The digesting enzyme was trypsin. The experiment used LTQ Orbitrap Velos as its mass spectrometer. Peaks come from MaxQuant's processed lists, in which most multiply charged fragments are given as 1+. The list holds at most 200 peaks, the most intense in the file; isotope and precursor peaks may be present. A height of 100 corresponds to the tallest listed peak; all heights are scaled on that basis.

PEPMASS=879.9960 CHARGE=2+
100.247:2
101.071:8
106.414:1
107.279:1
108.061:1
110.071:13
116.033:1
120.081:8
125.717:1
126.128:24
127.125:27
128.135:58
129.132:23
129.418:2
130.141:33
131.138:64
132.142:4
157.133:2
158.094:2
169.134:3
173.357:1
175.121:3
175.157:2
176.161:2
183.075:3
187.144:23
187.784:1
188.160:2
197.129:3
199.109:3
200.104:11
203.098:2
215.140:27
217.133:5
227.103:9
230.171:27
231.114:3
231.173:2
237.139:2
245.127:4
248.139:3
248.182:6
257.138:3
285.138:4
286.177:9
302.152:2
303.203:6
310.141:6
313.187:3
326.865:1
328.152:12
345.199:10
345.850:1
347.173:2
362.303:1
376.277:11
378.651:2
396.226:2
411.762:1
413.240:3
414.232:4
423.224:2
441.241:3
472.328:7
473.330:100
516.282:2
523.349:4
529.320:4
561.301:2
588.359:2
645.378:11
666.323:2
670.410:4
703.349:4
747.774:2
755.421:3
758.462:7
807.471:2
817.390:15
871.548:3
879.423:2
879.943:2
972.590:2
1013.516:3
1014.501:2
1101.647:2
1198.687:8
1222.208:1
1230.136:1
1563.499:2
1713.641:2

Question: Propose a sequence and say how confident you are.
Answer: TLAQFPETLLGDPK[+229.1629] (secure)

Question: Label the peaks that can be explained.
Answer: 473.330 = y2, 131.138 = tag reporter, 128.135 = tag reporter, 130.141 = tag reporter, 215.140 = b2, 127.125 = tag reporter, 230.171 = intact tag, 126.128 = tag reporter, 129.132 = tag reporter, 187.144 = a2, 328.152 = internal PET, 200.104 = internal AQ, 376.277 = y1, 645.378 = y4, 227.103 = internal PE, 286.177 = b3, 120.081 = immonium F, 101.071 = immonium Q, 1198.687 = y9, 758.462 = y5, 310.141 = internal PET-H2O, 217.133 = internal FP-CO, 414.232 = b4, 132.142 = tag reporter isotope, 245.127 = internal FP, 199.109 = internal PE-CO, 871.548 = y6, 197.129 = b2-H2O, 313.187 = internal LAQ, 588.359 = y3, 972.590 = y7, 561.301 = b5, 231.173 = intact tag isotope, 1101.647 = y8, 396.226 = b4-H2O, 347.173 = internal AQF

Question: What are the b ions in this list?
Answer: b2, b3, b4 and b5.

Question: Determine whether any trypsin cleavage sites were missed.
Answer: None.

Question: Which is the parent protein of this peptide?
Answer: Potassium voltage-gated channel subfamily A member 2 (Kcna2, P63141), residues 50 to 63.

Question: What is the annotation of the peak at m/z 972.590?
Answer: The signal at m/z 972.590 corresponds to y7, namely the last 7 residues (TLLGDPK), charge 1+.